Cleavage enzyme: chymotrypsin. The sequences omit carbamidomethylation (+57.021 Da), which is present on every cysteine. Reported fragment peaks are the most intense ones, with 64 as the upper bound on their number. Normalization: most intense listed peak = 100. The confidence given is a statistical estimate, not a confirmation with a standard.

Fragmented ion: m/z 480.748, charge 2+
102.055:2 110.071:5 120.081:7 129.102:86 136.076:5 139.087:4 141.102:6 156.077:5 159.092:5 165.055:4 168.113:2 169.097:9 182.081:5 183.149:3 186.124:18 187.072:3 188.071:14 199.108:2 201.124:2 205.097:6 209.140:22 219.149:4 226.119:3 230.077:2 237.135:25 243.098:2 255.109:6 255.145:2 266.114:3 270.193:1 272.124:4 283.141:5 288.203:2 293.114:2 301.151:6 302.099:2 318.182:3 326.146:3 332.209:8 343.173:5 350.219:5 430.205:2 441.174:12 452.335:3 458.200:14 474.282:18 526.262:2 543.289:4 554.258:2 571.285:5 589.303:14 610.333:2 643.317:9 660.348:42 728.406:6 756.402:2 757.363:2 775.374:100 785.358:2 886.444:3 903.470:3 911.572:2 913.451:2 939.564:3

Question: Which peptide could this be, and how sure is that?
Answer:
1) GKDADRIW, confident

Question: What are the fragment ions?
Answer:
m/z 205.097: y1
m/z 318.182: y2
m/z 474.282: y3
m/z 660.348: y5
m/z 775.374: y6
m/z 903.470: y7
m/z 186.124: b2
m/z 301.151: b3
m/z 643.317: b6
m/z 756.402: b7
m/z 757.363: y6-H2O
m/z 886.444: y7-NH3
m/z 168.113: b2-H2O
m/z 169.097: b2-NH3
m/z 283.141: b3-H2O
m/z 728.406: a7
m/z 187.072: internal DA
m/z 270.193: internal RI
m/z 302.099: internal DAD
m/z 343.173: internal ADR
m/z 458.200: internal DADR
m/z 159.092: imm W

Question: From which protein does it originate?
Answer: sulfite oxidase (suox-1, Q9XTQ8), residues 91 to 98.

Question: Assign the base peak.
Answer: mz=775.374; ion=y6; description=the last 6 residues (DADRIW), charge 1+